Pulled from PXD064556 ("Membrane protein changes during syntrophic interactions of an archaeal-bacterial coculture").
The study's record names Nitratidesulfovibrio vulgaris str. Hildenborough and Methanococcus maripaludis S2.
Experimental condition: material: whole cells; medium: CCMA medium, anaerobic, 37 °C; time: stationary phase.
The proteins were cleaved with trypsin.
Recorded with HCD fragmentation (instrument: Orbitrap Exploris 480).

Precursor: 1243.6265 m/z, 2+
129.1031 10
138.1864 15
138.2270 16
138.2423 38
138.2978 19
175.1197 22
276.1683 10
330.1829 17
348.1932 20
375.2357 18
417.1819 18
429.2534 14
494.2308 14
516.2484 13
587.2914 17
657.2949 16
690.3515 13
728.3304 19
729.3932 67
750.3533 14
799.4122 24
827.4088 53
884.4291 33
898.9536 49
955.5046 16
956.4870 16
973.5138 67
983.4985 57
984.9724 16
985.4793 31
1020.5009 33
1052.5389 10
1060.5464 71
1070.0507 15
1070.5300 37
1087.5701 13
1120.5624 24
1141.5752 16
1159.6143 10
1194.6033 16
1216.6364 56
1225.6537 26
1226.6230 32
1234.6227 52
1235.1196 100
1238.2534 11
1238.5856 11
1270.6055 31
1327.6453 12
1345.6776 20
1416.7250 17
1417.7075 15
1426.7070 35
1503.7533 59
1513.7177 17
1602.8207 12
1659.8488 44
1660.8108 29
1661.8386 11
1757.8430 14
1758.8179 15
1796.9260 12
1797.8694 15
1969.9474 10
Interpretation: VFTVAGDHGVSAEGVSPFPQEVTR
ID confidence: 99%
Mods: none | Bond coverage: 18 of 23 | Organism: Nitratidesulfovibrio vulgaris
Fragment annotation: p-NH3^2 1235.12, y9 1060.55, y6 729.39, y8 973.51, y14 1503.75, b10 983.50, y11 1216.64, b8 827.41, p-H2O^2 1234.62, y17^2 898.95, y16 1659.85, b11 1070.53, b15 1426.71, y20^2 1020.50, b9 884.43, b13 1270.61, y19^2 M+1 985.48, y22^2 1120.56, a8 799.41, y1 175.12, b3 348.19, y12 1345.68, y3 375.24, y13 1416.73, b3-H2O 330.18, b16 1513.72, b12 1141.58, y19^2 984.97, y8-NH3 956.49, y8-H2O 955.50, b18 1757.84, b4-H2O 429.25, b7 690.35, y15 1602.82, b14 1327.65, y10 1159.61, y2 276.17